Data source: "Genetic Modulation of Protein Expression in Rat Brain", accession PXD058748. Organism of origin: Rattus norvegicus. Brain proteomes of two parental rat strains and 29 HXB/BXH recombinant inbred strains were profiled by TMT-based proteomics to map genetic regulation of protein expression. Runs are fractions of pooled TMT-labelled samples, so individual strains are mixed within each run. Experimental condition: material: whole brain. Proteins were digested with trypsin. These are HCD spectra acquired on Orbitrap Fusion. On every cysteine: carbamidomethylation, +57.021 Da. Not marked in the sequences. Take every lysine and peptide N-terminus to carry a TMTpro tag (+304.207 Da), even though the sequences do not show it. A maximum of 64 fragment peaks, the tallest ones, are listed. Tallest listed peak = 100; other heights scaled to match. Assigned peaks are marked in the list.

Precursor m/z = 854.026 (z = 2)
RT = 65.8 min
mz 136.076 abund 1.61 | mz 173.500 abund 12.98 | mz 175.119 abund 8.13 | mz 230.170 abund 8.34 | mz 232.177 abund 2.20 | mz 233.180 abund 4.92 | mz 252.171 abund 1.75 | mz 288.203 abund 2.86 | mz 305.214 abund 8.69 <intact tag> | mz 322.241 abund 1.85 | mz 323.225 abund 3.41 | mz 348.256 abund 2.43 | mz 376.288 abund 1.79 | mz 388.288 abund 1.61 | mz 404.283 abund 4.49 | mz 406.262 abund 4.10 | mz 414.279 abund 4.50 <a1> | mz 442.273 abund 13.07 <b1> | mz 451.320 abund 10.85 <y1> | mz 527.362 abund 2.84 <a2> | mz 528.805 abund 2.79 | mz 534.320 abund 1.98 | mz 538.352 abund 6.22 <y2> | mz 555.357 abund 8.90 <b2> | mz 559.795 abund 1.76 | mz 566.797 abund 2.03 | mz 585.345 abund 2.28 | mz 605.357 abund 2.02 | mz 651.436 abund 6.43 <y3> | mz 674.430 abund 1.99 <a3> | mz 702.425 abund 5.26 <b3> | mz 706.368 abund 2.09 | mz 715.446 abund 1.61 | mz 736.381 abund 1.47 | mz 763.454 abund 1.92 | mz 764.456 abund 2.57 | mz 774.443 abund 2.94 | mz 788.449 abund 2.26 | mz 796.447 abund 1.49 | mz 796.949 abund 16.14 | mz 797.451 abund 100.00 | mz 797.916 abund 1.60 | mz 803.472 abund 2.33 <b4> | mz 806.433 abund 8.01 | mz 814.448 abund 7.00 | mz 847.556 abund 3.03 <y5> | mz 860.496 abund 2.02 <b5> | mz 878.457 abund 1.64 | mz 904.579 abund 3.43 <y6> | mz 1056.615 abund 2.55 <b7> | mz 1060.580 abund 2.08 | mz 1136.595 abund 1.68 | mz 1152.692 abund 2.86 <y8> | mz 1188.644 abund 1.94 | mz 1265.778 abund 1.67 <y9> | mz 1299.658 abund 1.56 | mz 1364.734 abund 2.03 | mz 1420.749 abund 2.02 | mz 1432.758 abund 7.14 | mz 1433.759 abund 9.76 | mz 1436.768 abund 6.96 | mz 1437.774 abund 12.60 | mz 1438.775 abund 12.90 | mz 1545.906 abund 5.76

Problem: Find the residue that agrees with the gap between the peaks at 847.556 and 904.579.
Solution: The gap comes to 57.023. The residue that fits is glycine (G), residue mass 57.021.

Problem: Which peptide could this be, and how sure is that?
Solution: HLFTGPVLSK 99%

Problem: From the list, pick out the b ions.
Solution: b1, b2, b3, b4, b5 and b7.

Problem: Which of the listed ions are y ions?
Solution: y1, y2, y3, y5, y6, y8 and y9.

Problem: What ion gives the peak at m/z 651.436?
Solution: The m/z 651.436 peak is y3, meaning the last 3 residues (LSK), charge 1+.